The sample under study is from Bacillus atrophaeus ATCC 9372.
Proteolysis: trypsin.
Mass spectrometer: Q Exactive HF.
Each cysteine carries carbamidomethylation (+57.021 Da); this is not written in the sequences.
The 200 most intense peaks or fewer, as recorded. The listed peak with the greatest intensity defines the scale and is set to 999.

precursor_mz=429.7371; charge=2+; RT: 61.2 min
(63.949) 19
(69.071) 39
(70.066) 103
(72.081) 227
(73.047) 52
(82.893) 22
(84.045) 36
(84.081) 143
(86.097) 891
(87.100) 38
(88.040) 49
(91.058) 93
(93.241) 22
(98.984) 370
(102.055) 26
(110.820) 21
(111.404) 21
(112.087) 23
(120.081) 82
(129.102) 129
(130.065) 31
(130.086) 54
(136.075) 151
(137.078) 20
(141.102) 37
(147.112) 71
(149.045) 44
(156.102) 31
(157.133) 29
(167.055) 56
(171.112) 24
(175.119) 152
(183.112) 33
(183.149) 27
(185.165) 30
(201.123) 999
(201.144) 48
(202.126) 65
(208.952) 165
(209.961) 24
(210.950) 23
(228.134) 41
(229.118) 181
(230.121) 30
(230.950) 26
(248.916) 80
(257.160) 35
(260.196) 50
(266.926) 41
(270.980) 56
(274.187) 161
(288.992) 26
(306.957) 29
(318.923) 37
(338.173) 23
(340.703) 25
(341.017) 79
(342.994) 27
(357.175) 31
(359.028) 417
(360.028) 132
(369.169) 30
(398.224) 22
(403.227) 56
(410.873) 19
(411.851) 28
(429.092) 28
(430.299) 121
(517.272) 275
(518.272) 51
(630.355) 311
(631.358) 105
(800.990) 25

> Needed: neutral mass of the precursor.
Neutral mass = 2 × (m/z − 1.00728) = 857.460 Da.

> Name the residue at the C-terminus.
Arginine (R).

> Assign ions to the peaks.
175.119 (y1 +R); 274.187 (y2 +V); 403.227 (y3 +E); 517.272 (y4 +N); 630.355 (y5 +I); 229.118 (b2 +DI); 257.160 (y2-NH3); 88.040 (a1); 201.123 (a2); 228.134 (internal IN); 357.175 (internal INE); 72.081 (V immonium); 84.045 (E-H2O immonium); 86.097 (L/I immonium); 102.055 (E immonium); 112.087 (R-NH3 immonium); 87.100 (L/I immonium isotope); 202.126 (a2 isotope); 230.121 (b2 isotope); 518.272 (y4 isotope); 631.358 (y5 isotope)

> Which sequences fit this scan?
DIINEVR
Match probability: 90%
Lower-ranked matches: DIIENVR (5%)

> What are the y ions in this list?
y1, y2, y3, y4 and y5.

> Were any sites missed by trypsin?
No.

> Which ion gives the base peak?
m/z 201.123 corresponds to a2, i.e. the first 2 residues (DI), charge 1+, minus CO.